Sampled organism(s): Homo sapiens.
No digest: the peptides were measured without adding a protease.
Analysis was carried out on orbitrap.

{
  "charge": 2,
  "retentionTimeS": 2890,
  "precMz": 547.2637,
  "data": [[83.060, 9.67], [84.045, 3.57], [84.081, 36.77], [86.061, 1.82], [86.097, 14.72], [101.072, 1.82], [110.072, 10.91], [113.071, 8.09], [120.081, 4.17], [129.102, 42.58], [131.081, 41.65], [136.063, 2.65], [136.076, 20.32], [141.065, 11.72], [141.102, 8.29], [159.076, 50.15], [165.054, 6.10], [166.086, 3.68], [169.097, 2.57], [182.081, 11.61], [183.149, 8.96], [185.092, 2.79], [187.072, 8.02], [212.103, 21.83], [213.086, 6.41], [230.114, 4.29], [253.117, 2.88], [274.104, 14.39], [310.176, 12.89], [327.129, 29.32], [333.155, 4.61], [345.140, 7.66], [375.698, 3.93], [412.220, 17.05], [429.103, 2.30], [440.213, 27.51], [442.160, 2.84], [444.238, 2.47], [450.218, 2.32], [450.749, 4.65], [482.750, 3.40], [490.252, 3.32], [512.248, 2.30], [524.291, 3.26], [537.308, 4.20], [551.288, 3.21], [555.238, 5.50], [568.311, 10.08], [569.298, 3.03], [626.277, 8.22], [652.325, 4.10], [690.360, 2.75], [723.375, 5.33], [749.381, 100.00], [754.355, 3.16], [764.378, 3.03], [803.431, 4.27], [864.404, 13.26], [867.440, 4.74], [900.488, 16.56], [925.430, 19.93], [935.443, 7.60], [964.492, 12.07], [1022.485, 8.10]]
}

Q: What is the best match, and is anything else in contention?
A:
1) ASADPDNLKY 0.99

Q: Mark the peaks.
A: immonium K-NH3 (84.08); immonium L/I (86.10); a2 (131.08); immonium Y (136.08); b2-H2O (141.07); b2 (159.08); y1 (182.08); internal DP-CO (185.09); internal AD (187.07); b3-H2O (212.10); internal DP (213.09); b3 (230.11); internal SAD (274.10); y2 (310.18); b4-H2O (327.13); b4 (345.14); internal PDNL (440.21); y4 (537.31); internal PDNLK (568.31); y5 (652.33); y6 (749.38); y7 (864.40); y8 (935.44); y9 (1022.49)

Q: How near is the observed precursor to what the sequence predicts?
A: That is an error of +3.7 ppm, since the calculated m/z is 547.2617.